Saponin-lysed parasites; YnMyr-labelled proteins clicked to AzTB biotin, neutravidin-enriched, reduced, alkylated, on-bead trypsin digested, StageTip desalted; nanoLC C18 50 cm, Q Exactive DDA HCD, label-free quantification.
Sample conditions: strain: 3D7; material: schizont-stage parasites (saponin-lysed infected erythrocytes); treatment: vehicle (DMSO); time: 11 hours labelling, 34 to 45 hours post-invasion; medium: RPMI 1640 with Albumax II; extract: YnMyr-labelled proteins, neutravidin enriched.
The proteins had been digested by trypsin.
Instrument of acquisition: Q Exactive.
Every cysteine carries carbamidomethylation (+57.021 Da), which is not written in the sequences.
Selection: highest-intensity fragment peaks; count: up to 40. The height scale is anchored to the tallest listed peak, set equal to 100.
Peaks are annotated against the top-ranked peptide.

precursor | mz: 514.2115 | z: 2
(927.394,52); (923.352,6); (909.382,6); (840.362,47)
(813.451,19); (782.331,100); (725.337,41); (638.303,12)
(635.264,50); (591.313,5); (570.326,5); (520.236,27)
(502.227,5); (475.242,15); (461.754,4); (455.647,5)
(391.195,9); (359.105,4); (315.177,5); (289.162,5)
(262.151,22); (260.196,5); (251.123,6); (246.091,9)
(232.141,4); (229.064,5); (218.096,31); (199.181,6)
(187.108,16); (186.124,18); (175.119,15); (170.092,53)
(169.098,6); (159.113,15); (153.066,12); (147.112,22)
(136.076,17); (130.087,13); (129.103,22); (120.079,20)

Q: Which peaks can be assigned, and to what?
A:
782.331  y6
635.264  y5
218.096  a2
520.236  y4
262.151  y2
120.079  imm F
175.119  y1
391.195  y3
246.091  b2
229.064  b2-NH3
502.227  y4-H2O

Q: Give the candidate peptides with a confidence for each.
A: {"NMFDEESR": "99%"}

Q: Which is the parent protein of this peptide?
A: Heat shock protein 90, putative (PF3D7_1443900, Q8IL32), residues 446 to 453.

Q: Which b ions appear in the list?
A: b2.

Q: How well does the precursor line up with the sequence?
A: Taking 514.2111 as the calculated m/z, the error equals +0.8 ppm.

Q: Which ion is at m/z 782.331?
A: m/z 782.331 is assigned as y6, that is, the last 6 residues (FDEESR), charge 1+.